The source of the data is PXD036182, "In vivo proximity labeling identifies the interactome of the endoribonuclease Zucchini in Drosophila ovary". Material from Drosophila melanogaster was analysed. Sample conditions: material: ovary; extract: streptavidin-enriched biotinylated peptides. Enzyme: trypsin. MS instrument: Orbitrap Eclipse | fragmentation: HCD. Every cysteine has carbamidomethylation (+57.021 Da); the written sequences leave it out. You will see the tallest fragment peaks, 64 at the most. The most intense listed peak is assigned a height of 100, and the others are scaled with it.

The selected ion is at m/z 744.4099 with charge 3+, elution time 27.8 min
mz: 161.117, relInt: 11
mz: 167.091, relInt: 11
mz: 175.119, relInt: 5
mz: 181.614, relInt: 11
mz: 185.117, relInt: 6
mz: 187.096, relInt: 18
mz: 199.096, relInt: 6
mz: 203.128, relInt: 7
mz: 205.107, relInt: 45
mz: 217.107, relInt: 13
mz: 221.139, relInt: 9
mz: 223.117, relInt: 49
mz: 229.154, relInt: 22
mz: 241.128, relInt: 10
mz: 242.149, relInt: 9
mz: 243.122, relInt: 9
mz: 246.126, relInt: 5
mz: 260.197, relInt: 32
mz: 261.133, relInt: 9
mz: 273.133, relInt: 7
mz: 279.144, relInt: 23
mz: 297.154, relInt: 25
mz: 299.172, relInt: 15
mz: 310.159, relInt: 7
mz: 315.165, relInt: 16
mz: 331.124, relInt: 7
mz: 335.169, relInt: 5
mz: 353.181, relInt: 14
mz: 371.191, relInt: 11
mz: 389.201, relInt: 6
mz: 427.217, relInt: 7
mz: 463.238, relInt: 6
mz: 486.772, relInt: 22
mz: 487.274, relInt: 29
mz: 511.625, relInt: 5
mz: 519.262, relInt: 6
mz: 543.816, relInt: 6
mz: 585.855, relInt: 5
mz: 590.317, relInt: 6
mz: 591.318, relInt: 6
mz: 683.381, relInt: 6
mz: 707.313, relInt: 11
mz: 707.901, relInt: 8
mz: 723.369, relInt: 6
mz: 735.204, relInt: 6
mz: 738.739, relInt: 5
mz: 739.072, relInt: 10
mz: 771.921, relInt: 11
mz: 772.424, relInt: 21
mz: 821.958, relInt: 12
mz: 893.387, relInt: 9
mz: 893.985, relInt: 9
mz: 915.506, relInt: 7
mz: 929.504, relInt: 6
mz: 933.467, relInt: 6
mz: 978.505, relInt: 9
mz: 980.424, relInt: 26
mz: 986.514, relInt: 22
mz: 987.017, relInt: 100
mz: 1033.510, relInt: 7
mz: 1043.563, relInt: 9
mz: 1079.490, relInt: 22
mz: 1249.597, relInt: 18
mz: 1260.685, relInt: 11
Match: KIRARMTDIITNEVSGADLK 90%
Modifications: none | Share of listed intensity explained: 30% | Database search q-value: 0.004 | Precursor neutral mass: 2230.208 Da | Order taken from the database: K1-D8, T11-E13, S15-D18, L19-K20
What each peak is:
mz: 161.117, relInt: 11, ion: unknown
mz: 167.091, relInt: 11, ion: unknown
mz: 175.119, relInt: 5, ion: unknown
mz: 181.614, relInt: 11, ion: unknown
mz: 185.117, relInt: 6, ion: unknown
mz: 187.096, relInt: 18, ion: unknown
mz: 199.096, relInt: 6, ion: unknown
mz: 203.128, relInt: 7, ion: unknown
mz: 205.107, relInt: 45, ion: unknown
mz: 217.107, relInt: 13, ion: unknown
mz: 221.139, relInt: 9, ion: unknown
mz: 223.117, relInt: 49, ion: unknown
mz: 229.154, relInt: 22, ion: unknown
mz: 241.128, relInt: 10, ion: unknown
mz: 242.149, relInt: 9, ion: unknown
mz: 243.122, relInt: 9, ion: unknown
mz: 246.126, relInt: 5, ion: unknown
mz: 260.197, relInt: 32, ion: y2
mz: 261.133, relInt: 9, ion: unknown
mz: 273.133, relInt: 7, ion: unknown
mz: 279.144, relInt: 23, ion: unknown
mz: 297.154, relInt: 25, ion: unknown
mz: 299.172, relInt: 15, ion: unknown
mz: 310.159, relInt: 7, ion: unknown
mz: 315.165, relInt: 16, ion: int VSGA
mz: 331.124, relInt: 7, ion: int SGAD
mz: 335.169, relInt: 5, ion: unknown
mz: 353.181, relInt: 14, ion: unknown
mz: 371.191, relInt: 11, ion: unknown
mz: 389.201, relInt: 6, ion: unknown
mz: 427.217, relInt: 7, ion: unknown
mz: 463.238, relInt: 6, ion: unknown
mz: 486.772, relInt: 22, ion: b8²⁺
mz: 487.274, relInt: 29, ion: unknown
mz: 511.625, relInt: 5, ion: unknown
mz: 519.262, relInt: 6, ion: unknown
mz: 543.816, relInt: 6, ion: unknown
mz: 585.855, relInt: 5, ion: unknown
mz: 590.317, relInt: 6, ion: y6
mz: 591.318, relInt: 6, ion: unknown
mz: 683.381, relInt: 6, ion: unknown
mz: 707.313, relInt: 11, ion: unknown
mz: 707.901, relInt: 8, ion: unknown
mz: 723.369, relInt: 6, ion: unknown
mz: 735.204, relInt: 6, ion: unknown
mz: 738.739, relInt: 5, ion: prec-NH3³⁺
mz: 739.072, relInt: 10, ion: prec-NH3³⁺+i
mz: 771.921, relInt: 11, ion: b13²⁺
mz: 772.424, relInt: 21, ion: b13²⁺+i
mz: 821.958, relInt: 12, ion: unknown
mz: 893.387, relInt: 9, ion: unknown
mz: 893.985, relInt: 9, ion: unknown
mz: 915.506, relInt: 7, ion: unknown
mz: 929.504, relInt: 6, ion: unknown
mz: 933.467, relInt: 6, ion: unknown
mz: 978.505, relInt: 9, ion: unknown
mz: 980.424, relInt: 26, ion: unknown
mz: 986.514, relInt: 22, ion: b18²⁺
mz: 987.017, relInt: 100, ion: y18-NH3²⁺
mz: 1033.510, relInt: 7, ion: y10
mz: 1043.563, relInt: 9, ion: unknown
mz: 1079.490, relInt: 22, ion: unknown
mz: 1249.597, relInt: 18, ion: unknown
mz: 1260.685, relInt: 11, ion: unknown